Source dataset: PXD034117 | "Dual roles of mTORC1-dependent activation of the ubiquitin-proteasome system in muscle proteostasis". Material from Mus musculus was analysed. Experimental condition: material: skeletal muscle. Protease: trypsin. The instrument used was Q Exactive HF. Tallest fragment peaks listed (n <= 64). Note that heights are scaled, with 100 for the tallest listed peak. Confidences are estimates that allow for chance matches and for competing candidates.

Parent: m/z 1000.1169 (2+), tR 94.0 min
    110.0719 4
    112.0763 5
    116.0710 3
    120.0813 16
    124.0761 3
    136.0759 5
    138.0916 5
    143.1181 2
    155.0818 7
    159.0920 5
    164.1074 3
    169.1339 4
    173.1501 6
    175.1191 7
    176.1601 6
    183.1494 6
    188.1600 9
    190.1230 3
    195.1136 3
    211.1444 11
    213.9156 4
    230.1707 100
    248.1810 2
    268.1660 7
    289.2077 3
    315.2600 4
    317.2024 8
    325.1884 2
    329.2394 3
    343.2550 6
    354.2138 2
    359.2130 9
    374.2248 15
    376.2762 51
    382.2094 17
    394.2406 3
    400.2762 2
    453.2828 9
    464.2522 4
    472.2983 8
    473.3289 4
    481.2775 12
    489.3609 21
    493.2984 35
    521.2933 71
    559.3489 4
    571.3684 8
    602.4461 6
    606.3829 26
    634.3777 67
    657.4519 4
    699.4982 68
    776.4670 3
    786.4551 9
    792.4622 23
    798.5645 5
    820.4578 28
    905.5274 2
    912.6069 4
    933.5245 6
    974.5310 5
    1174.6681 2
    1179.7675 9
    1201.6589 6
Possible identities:
  (tmt)-SGFLWPGLNVPLIK(tmt) - 99%
Chemical formula: C92[13C]8H157N19[15N]2O21
Calculated mass: 1998.2072 Da
Mass error: +6.0 ppm
Cleavages seen: 12 of 13
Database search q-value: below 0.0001
Source protein: Small ribosomal subunit protein uS5m (Mrps5, Q99N87)
Marked peaks:
mz,ion
376.2762,y1
489.3609,y2
602.4461,y3
699.4982,y4
798.5645,y5
912.6069,y6
1179.7675,y9
317.2024,b1
374.2248,b2
521.2933,b3
634.3777,b4
820.4578,b5
974.5310,b7
1201.6589,b9
289.2077,a1
493.2984,a3
606.3829,a4
792.4622,a5
155.0818,internal-PG
183.1494,internal-PL-CO
211.1444,internal-PL
268.1660,internal-PGL
382.2094,internal-PGLN
481.2775,internal-PGLNV
120.0813,Imm-F
159.0920,Imm-W
230.1707,cleaved tag